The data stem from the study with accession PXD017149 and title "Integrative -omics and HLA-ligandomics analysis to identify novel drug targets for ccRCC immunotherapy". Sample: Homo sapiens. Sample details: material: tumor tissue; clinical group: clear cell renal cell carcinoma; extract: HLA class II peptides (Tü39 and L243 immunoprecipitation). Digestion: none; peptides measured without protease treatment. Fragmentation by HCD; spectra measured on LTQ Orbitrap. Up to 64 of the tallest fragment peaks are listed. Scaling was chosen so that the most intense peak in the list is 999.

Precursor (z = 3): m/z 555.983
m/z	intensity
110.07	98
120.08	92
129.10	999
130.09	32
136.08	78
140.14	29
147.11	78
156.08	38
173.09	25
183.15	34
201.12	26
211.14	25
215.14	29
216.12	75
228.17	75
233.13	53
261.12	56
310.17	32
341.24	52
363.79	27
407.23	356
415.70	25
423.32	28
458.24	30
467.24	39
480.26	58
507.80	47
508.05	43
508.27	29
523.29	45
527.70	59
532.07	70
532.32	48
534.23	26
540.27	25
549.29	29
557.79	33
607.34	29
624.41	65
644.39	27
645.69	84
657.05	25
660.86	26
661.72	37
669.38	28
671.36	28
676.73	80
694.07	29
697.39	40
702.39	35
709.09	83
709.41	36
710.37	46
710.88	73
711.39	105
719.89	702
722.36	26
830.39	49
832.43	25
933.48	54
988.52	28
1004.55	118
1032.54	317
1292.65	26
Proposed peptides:
  VKPTYRNSITVPYK, 90%
Theoretical neutral mass: 1664.9250 Da
Share of listed intensity explained: 52%
Protein: Transcriptional activator protein Pur-alpha (PURA, Q00577)
Neutral mass: 1664.927 Da
Order taken from the database: V1-K2, T4-I9, T10-V11
Peak assignments: 147.11 = y1 | 310.17 = y2 | 407.23 = y3 | 607.34 = y5 | 671.36 = y11 2+ | 719.89 = y12 2+ | 480.26 = y12 3+ | 228.17 = b2 | 129.10 = y1-H2O | 130.09 = y1-NH3 | 710.88 = y12-H2O 2+ | 211.14 = b2-NH3 | 136.08 = immonium Y | 711.39 = y12-H2O 2+ isotope